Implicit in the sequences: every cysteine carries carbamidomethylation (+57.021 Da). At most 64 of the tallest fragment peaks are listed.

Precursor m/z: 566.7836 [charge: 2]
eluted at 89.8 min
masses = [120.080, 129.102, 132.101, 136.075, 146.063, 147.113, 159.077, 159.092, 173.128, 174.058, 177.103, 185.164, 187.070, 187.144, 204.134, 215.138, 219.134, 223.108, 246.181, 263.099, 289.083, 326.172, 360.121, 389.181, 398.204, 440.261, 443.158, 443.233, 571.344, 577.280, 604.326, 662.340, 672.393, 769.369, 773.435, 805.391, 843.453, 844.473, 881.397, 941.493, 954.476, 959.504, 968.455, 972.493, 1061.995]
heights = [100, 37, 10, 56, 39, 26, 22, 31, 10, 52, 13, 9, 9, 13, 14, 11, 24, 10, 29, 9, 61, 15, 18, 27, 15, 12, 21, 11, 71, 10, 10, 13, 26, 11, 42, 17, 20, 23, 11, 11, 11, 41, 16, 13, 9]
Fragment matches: 147.11 y1 +K; 246.18 y2 +V; 571.34 y5 +PLD; 672.39 y6 +T; 773.44 y7 +T; 844.47 y8 +A; 959.50 y9 +D; 174.06 b1 +(ac)-M; 289.08 b2 +D; 360.12 b3 +A; 129.10 y1-H2O; 941.49 y9-H2O; 443.16 b4-H2O; 146.06 a1; 159.08 internal-DA-CO; 187.07 internal-DA; 326.17 internal-PLD
Leading candidate: (ac)-MDATTPLDVK
How sure: 0.90
Close rivals: none in contention
Mods: acetylation on the N-terminus | Elemental formula: C48H81N11O18S | Calculated monoisotopic mass: 1131.5482 Da | Error: +3.9 ppm | Backbone bonds with an ion: 7 of 9 | Measured neutral mass: 1131.553 Da | Residues the ladder does not order: P6-D8

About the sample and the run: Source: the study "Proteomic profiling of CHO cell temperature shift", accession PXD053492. Material from Cricetulus griseus was analysed. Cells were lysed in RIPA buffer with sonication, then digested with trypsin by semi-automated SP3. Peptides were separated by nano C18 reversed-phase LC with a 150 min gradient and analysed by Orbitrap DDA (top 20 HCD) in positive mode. Sample details: strain: CHO-K1 (monoclonal antibody producing); material: cells; medium: SFM-II; treatment: 37 °C (no shift). Proteolytic enzyme: trypsin. Setup: Orbitrap Eclipse, HCD.